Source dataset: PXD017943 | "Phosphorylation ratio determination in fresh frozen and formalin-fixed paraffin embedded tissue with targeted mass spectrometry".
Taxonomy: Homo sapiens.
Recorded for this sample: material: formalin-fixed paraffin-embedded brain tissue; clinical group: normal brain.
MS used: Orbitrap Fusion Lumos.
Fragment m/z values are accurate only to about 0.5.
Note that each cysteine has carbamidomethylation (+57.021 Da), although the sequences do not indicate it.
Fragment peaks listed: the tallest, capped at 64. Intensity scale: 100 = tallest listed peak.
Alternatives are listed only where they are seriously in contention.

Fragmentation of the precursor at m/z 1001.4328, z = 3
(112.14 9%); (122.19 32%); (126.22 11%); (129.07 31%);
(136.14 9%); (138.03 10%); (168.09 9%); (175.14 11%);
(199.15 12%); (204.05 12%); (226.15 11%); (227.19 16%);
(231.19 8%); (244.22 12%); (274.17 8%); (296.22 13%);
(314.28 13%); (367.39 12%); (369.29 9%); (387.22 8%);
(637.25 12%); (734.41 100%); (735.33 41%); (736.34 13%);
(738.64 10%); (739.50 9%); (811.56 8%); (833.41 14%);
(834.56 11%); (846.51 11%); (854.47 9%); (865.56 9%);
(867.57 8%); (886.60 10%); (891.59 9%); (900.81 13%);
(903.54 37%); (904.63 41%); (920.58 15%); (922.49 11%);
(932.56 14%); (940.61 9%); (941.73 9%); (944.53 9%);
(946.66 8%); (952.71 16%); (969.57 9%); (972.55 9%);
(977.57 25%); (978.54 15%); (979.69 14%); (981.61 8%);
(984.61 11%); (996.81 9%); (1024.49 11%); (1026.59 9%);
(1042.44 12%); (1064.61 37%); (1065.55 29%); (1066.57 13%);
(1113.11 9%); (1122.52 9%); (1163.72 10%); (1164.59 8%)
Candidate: none found
Neutral mass: 3001.277 Da